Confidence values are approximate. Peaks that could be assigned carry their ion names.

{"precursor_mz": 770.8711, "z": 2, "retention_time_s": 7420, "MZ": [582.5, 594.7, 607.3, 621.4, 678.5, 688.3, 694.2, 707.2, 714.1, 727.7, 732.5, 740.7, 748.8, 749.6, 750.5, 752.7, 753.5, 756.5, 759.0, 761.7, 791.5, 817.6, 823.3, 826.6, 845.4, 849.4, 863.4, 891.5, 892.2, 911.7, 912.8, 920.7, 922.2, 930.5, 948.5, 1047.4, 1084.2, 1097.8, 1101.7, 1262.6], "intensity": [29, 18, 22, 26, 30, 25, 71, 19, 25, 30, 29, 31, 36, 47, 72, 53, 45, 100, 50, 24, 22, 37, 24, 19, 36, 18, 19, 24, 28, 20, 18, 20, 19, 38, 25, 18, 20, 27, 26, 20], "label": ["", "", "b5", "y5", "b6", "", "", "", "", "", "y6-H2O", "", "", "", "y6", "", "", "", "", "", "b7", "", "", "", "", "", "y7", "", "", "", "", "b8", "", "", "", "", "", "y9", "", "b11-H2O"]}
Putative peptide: [+43.0058]-SIAEYAIEC[+57.0215]SLNK - 35%
Measured neutral mass: 1539.728 Da

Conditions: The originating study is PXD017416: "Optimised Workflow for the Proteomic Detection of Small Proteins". Species sampled: Bacillus subtilis subsp. subtilis str. 168. Sample conditions: strain: 168 trp+; material: cells; extract: Lys-C digest; method: LTQ Orbitrap Elite, CID. Method used for fragmentation: CID. Low-resolution MS/MS; allow 0.5 m/z on fragment masses.